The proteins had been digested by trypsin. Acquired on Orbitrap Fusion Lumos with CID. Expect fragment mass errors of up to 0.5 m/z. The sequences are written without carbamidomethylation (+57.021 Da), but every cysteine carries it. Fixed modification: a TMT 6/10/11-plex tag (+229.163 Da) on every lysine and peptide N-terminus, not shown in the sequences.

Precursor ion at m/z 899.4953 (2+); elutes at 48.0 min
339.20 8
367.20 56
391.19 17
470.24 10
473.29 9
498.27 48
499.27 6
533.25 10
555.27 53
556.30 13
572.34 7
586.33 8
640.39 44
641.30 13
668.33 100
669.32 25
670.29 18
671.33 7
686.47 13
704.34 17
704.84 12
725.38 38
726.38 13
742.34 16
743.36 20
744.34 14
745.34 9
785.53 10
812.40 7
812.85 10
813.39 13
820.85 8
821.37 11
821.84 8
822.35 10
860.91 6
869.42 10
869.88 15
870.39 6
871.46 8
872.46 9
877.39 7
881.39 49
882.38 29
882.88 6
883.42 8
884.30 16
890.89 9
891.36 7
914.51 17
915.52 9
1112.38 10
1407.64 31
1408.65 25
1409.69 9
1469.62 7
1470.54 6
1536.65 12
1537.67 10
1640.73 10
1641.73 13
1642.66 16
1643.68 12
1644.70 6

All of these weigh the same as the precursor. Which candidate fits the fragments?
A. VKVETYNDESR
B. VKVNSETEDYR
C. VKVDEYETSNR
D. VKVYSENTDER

Result: A, VKVETYNDESR. The counts of b and y ions that match are 12 for A, 6 for B, 6 for C and 6 for D.

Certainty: 95%
Fragment ions:
668.33,b2-H2O+
498.27,y8-H2O++
1407.64,b8+
1408.65,b8+ isotope
914.51,b4+
704.34,b8++
391.19,y3+
884.30,y7+
686.47,b2+
1536.65,b9+
1112.38,y9+
1537.67,b9+ isotope
785.53,b3+
915.52,b4+ isotope
812.40,b10++
1469.62,y10+
1470.54,y10+ isotope